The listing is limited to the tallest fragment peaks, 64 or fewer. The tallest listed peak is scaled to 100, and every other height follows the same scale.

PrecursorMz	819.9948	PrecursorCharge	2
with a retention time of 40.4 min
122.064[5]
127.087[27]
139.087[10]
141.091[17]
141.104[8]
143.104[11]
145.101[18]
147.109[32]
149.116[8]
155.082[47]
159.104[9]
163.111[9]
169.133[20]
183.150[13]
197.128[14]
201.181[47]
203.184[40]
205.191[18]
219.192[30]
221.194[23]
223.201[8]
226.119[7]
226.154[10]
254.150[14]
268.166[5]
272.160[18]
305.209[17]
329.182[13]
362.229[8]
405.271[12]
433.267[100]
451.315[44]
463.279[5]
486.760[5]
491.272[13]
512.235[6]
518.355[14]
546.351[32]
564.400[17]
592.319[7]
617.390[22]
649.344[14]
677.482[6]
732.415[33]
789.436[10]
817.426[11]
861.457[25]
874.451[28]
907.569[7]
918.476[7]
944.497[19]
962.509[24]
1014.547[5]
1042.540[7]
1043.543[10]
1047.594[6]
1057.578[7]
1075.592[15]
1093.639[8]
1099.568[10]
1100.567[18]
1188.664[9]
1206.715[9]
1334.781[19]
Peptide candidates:
1. [+304.2054]-QLADETLLK[+304.2054] (prob. 99%)
Modified residues: an iTRAQ 8-plex tag on the N-terminus and an iTRAQ 8-plex tag on K9 | Monoisotopic mass: 1637.9813 Da | Mass error: -3.8 ppm | Share of listed intensity explained: 39% | Cleavages seen: 8 of 8 | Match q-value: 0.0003 | Precursor neutral mass: 1637.975 Da | Residues the ladder does not order: none
Ions assigned: 305.209 is intact tag, 405.271 is a(1), 433.267 is b(1), 451.315 is y(1), 518.355 is a(2), 546.351 is b(2), 564.400 is y(2), 617.390 is b(3), 677.482 is y(3), 732.415 is b(4), 861.457 is b(5), 907.569 is y(5), 944.497 is b(6)-H2O, 962.509 is b(6), 1047.594 is a(7), 1057.578 is b(7)-H2O, 1075.592 is b(7), 1093.639 is y(7), 1188.664 is b(8), 1206.715 is y(8)

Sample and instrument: Source organism: Capra hircus. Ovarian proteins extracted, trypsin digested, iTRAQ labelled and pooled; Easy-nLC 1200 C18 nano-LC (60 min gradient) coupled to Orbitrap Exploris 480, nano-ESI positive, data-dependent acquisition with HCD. Experimental condition: strain: Anhui white goat; material: ovary; itraq mix: prepubertal and pubertal ovaries. The digestion used trypsin.